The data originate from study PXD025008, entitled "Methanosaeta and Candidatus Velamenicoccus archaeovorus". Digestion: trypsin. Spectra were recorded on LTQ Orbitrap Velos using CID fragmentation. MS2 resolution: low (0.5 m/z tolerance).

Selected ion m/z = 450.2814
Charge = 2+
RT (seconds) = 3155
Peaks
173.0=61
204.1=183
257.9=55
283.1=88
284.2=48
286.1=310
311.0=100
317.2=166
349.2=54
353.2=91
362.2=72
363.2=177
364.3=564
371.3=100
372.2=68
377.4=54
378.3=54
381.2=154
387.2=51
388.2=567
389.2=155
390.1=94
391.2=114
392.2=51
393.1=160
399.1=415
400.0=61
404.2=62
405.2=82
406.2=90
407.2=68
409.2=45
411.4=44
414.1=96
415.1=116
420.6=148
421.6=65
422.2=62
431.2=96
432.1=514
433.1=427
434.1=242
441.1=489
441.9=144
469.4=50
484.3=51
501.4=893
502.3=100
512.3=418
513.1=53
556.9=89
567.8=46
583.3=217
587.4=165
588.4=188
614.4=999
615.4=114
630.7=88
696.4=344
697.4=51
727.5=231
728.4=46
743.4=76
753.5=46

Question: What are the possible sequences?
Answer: GDILLALGK [secure, 99%]

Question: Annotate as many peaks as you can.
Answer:
  204.1 y2 +GK
  317.2 y3 +L
  388.2 y4 +A
  501.4 y5 +L
  614.4 y6 +L
  727.5 y7 +I
  364.3 y7^2+
  173.0 b2 +GD
  286.1 b3 +I
  399.1 b4 +L
  512.3 b5 +L
  583.3 b6 +A
  696.4 b7 +L
  753.5 b8 +G
  381.2 b4-H2O
  441.1 precursor-H2O^2+
  389.2 y4 13C
  400.0 b4 13C
  502.3 y5 13C
  513.1 b5 13C
  615.4 y6 13C
  697.4 b7 13C
  728.4 y7 13C

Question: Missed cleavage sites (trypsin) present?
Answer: No missed sites.

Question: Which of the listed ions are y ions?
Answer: y2, y3, y4, y5, y6 and y7.

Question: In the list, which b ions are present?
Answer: b2, b3, b4, b5, b6, b7 and b8.

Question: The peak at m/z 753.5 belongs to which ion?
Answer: That peak, m/z 753.5, is b8: the first 8 residues (GDILLALG), charge 1+.